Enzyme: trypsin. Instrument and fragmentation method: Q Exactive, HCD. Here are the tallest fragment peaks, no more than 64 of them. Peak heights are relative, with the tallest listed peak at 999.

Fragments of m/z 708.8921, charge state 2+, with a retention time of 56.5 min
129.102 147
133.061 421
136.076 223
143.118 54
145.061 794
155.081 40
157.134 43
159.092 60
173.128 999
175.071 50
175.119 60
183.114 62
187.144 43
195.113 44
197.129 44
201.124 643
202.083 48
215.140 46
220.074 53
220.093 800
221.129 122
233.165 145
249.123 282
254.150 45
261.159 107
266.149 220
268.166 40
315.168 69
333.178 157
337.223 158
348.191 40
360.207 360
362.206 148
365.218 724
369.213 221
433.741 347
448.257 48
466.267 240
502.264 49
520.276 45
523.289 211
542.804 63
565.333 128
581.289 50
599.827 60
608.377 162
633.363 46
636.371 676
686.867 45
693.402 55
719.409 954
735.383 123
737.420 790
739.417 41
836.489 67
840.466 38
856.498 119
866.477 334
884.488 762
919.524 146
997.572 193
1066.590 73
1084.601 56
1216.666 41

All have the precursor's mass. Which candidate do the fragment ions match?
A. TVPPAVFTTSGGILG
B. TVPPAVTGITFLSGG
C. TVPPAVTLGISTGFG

B. b and y ion matches: 4 for A, 10 for B and 6 for C.

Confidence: high, 99%
Ion assignments: 133.06 [y2], 220.09 [y3], 333.18 [y4], 581.29 [y6], 1216.67 [y13], 201.12 [b2], 466.27 [b5], 565.33 [b6], 836.49 [b9], 1084.60 [b11], 202.08 [y3-H2O], 315.17 [y4-H2O], 183.11 [b2-H2O], 448.26 [b5-H2O], 919.52 [b10-H2O], 1066.59 [b11-H2O], 173.13 [a2], 266.15 [int. PPA], 268.17 [int. PAV], 348.19 [int. FLS], 362.21 [int. ITF], 365.22 [int. VPPA], 369.21 [int. PAVT], 523.29 [int. PPAVTG]